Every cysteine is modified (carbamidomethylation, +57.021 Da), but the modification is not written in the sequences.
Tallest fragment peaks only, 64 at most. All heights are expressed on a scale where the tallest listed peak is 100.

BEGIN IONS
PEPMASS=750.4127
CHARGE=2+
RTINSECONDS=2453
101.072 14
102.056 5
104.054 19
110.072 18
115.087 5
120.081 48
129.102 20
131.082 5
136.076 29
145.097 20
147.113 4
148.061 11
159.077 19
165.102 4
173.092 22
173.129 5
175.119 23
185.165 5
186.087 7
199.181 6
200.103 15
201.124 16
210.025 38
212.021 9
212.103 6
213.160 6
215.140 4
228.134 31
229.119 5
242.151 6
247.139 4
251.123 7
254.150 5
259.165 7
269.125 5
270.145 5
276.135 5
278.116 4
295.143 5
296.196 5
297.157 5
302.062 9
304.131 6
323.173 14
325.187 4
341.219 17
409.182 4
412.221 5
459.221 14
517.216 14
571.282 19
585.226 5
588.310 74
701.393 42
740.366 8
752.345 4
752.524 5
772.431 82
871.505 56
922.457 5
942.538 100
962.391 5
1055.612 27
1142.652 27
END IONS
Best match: SAAQSLAVALPSQTR
Probability correct: 99%
Elemental formula: C63H110N20O22
Mass error: +0.3 ppm
Matched intensity: 52%
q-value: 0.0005
Cleavage: one end was not made by the enzyme
Identified fragments: 175.119 -> y(1); 588.310 -> y(5); 701.393 -> y(6); 772.431 -> y(7); 871.505 -> y(8); 942.538 -> y(9); 1055.612 -> y(10); 1142.652 -> y(11); 159.077 -> b(2); 571.282 -> y(5)-17; 212.103 -> b(3)-18; 131.082 -> a(2); 173.129 -> int(SL-28); 200.103 -> int(AQ); 201.124 -> int(SL); 242.151 -> int(AVA); 101.072 -> immonium Q

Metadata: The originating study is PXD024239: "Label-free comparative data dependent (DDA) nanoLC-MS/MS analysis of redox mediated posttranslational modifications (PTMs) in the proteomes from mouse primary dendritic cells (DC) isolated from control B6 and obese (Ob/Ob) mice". The sample derives from Mus musculus. Cleaved with trypsin. What were the spectra measured on? Q Exactive HF.